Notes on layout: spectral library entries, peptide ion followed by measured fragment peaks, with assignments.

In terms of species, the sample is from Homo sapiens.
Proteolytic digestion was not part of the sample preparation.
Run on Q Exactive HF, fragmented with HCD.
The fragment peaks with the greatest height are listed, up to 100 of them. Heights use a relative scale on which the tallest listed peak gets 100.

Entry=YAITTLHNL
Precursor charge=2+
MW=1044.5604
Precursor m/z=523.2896
(136.076,100) immonium Y;
(86.097,77) immonium L/I;
(207.113,67) a2;
(235.108,49) b2;
(383.204,31) y3;
(110.072,25) immonium H;
(129.103,25);
(84.081,19);
(698.384,18) y6;
(189.087,11);
(811.469,9) y7;
(424.753,9);
(252.109,9) int HN;
(495.295,8);
(217.082,8);
(181.134,8);
(453.247,7) int TTLH;
(187.144,7) int IT-CO;
(597.337,7) y5;
(278.187,7);
(260.197,7);
(132.102,6) y1;
(251.151,6) int LH;
(195.113,5);
(680.372,5) y6-H2O;
(505.278,5);
(567.290,5);
(215.140,5) int IT;
(496.289,5) y4;
(452.249,4);
(566.331,4);
(495.342,4);
(157.134,4) int AI-CO;
(366.178,4) y3-NH3;
(120.081,4);
(246.145,4) y2;
(352.198,3) int TLH;
(298.177,3);
(214.444,3);
(681.356,3) y6-NH3;
(408.225,3);
(169.134,3);
(538.336,3);
(355.199,3);
(882.511,3) y8;
(154.050,3);
(169.098,3);
(87.056,3) immonium N;
(365.195,3) y3-H2O;
(84.045,3);
(102.055,3);
(141.102,3);
(830.501,3);
(185.129,3) int AI;
(212.955,3);
(753.382,2);
(265.119,2);
(119.050,2);
(126.055,2);
(243.135,2);
(474.331,2);
(270.121,2);
(426.237,2);
(197.129,2) int IT-H2O;
(473.281,2);
(637.371,2);
(229.119,2) y2-NH3;
(171.077,2);
(223.156,2) int LH-CO;
(311.172,2);
(200.140,2);
(74.061,2) immonium T;
(440.215,2);
(143.118,2);
(136.082,2);
(367.733,2);
(348.194,2) b3;
(242.187,2);
(253.093,2);
(662.369,2);
(91.055,2);
(115.087,2);
(369.214,2);
(240.135,2) y4-NH3²⁺;
(212.935,2);
(346.125,1);
(214.455,1);
(793.464,1) y7-H2O;
(609.375,1);
(466.242,1) int TLHN;
(579.325,1) y5-H2O;
(388.228,1);
(580.312,1) y5-NH3;
(720.409,1);
(568.271,1);
(142.123,1);
(244.093,1);
(597.393,1);
(373.282,1);
(147.044,1)
END
Probability: 0.99

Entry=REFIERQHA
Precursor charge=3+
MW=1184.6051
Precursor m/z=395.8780
(110.072,100) immonium H;
(356.862,63);
(86.097,40) immonium L/I;
(416.228,38) b6²⁺;
(480.257,33) b7²⁺;
(433.220,26) b3;
(466.260,20);
(534.790,18);
(351.187,17);
(90.056,15) y1;
(286.151,13) b2;
(548.787,12) b8²⁺;
(120.081,12) immonium F;
(390.201,12) precursor-NH3³⁺;
(372.197,11);
(227.114,8) y2;
(102.056,8) immonium E;
(405.225,7) a3;
(424.741,6);
(129.103,6);
(366.194,6);
(546.305,6) b4;
(640.317,6) y5;
(84.082,6);
(523.275,5);
(350.859,5);
(156.077,4);
(360.518,4);
(526.276,4);
(402.230,4);
(84.045,4) immonium E-H2O;
(112.087,4) immonium R-NH3;
(675.347,4) b5;
(115.087,4);
(256.141,3) y4²⁺;
(378.141,3);
(199.108,3);
(471.745,3) b7-NH3²⁺;
(389.872,3) precursor-H2O³⁺;
(227.103,3);
(157.109,3);
(511.274,3) y4;
(518.310,3) a4;
(489.264,2);
(101.072,2) immonium Q;
(259.658,2);
(506.249,2);
(557.792,2);
(269.125,2) b2-NH3;
(623.290,2) y5-NH3;
(338.146,2) y3-NH3;
(540.274,2) b8-NH3²⁺;
(407.715,2) b6-NH3²⁺;
(394.231,2);
(221.104,2);
(110.007,2);
(197.620,2);
(457.747,2);
(376.194,2);
(384.197,2);
(345.183,2);
(249.098,2);
(450.738,2) y7²⁺;
(345.512,2);
(209.104,2) y2-H2O;
(505.265,2);
(335.101,2);
(494.248,2) y4-NH3;
(268.141,2) b2-H2O;
(110.134,2);
(605.279,1);
(377.205,1) y6²⁺;
(337.182,1);
(132.102,1);
(692.373,1);
(235.108,1);
(262.141,1);
(241.130,1);
(93.045,1);
(753.403,1) y6;
(647.352,1) a5;
(116.071,1);
(83.061,1);
(249.122,1);
(280.069,1);
(233.165,1);
(138.067,1);
(900.466,1) y7;
(285.167,1) int RQ;
(353.112,1);
(450.245,1);
(622.307,1) y5-H2O;
(226.119,1);
(416.199,1);
(392.218,1)
END
Probability: 0.99

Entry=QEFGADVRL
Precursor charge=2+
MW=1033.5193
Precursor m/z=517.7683
(120.081,100) immonium F;
(387.272,73) y3;
(129.103,59);
(630.358,43) y6;
(777.427,29) y7;
(86.097,28) immonium L/I;
(240.098,25) b2-H2O;
(303.203,25);
(212.103,23);
(508.762,22) precursor-H2O²⁺;
(84.081,18);
(230.114,17) a2;
(502.299,16) y4;
(84.045,16) immonium E-H2O;
(72.082,15) immonium V;
(274.188,15);
(630.255,15) b6-H2O;
(101.072,13) a1;
(241.082,12) b2-NH3;
(258.109,12) b2;
(573.337,11) y5;
(452.220,11) b8²⁺;
(230.150,10);
(213.087,10);
(195.077,10);
(388.151,9) b3-NH3;
(205.098,9) int FG;
(110.072,8);
(404.251,7);
(132.102,7) y1;
(129.066,7) int GA;
(288.203,7) y2;
(445.172,6) b4-NH3;
(389.217,6) y7²⁺;
(102.056,5) immonium E;
(664.343,4);
(136.076,4);
(391.162,4) int FGAD;
(387.167,4) b3-H2O;
(343.234,4);
(187.072,4) int AD;
(215.139,4);
(167.082,4);
(271.177,4) y2-NH3;
(83.061,3);
(177.103,3) int FG-CO;
(400.256,3);
(239.151,3);
(159.077,3) int AD-CO;
(906.470,3) y8;
(173.129,3);
(251.070,3);
(187.144,3);
(360.156,3);
(157.134,3);
(212.732,2);
(187.108,2) int DV-CO;
(405.177,2) b3;
(256.177,2) int VR;
(444.188,2) b4-H2O;
(212.745,2);
(141.102,2);
(244.094,2) int GAD;
(370.140,2);
(515.224,2) b5-H2O;
(231.113,2);
(185.092,2);
(130.050,2);
(443.216,2) b8-H2O²⁺;
(201.124,2);
(591.363,2);
(115.087,2);
(197.129,2);
(219.135,2);
(276.135,2) int FGA;
(74.061,2);
(382.246,2);
(183.150,2);
(87.056,2);
(499.263,2);
(212.140,2);
(143.118,2);
(141.066,2);
(499.325,2);
(499.756,2);
(112.087,2) immonium R-NH3;
(342.146,1);
(240.135,1);
(387.248,1);
(185.129,1);
(301.224,1);
(223.072,1);
(133.086,1);
(89.060,1);
(325.224,1);
(120.077,1);
(315.167,1);
(215.103,1) int DV;
(710.318,1);
(185.165,1)
END
Probability: 0.99

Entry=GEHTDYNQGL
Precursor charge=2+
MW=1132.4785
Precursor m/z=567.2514
(129.103,100);
(84.081,87);
(86.097,56) immonium L/I;
(136.076,50) immonium Y;
(189.124,35) y2;
(110.072,34) immonium H;
(132.102,33) y1;
(84.045,23) immonium E-H2O;
(143.118,19);
(101.072,17) immonium Q;
(120.081,16);
(540.206,14) b5;
(91.055,12);
(106.050,11);
(87.056,11) immonium N;
(703.269,10) b6;
(817.312,10) b7;
(338.140,9);
(409.159,8) b7²⁺;
(157.061,8);
(324.131,7) b3;
(88.040,7) immonium D;
(299.172,7) y3-H2O;
(171.113,7) y2-H2O;
(386.649,7);
(102.055,6) immonium E;
(112.087,6);
(945.373,6) b8;
(226.082,5);
(425.179,5) b4;
(186.124,5);
(193.098,5);
(400.647,5) b7-NH3²⁺;
(141.066,5);
(129.066,5);
(115.087,4);
(111.056,4);
(799.300,4) b7-H2O;
(240.135,4);
(214.349,4);
(226.155,4);
(113.071,4);
(131.082,4);
(675.272,4) a6;
(300.156,4) y3-NH3;
(159.077,4) a2;
(243.109,4);
(183.149,4);
(493.189,4) b9-NH3²⁺;
(141.103,3);
(354.141,3) int HTD;
(306.120,3) b3-H2O;
(169.097,3);
(187.072,3) b2;
(818.303,3);
(1002.393,3) b9;
(522.195,3) b5-H2O;
(685.263,3) b6-H2O;
(985.365,3) b9-NH3;
(681.842,3);
(391.641,3);
(686.842,3);
(239.114,3);
(395.163,3);
(155.118,3);
(464.677,3) b8-NH3²⁺;
(132.077,3);
(110.097,3);
(127.087,3);
(207.113,3);
(86.061,3);
(805.276,2);
(186.088,2);
(217.083,2);
(83.061,2);
(808.444,2);
(139.087,2);
(657.969,2);
(709.111,2);
(527.219,2);
(590.315,2);
(800.289,2) b7-NH3;
(169.061,2) b2-H2O;
(244.094,2);
(595.405,2);
(631.249,2);
(751.932,2);
(470.676,2);
(690.231,2);
(116.071,2);
(329.136,2);
(759.300,2);
(143.082,2);
(254.151,2);
(748.901,2);
(189.087,2);
(115.050,2);
(214.336,2);
(155.082,2);
(690.506,2)
END
Probability: 0.99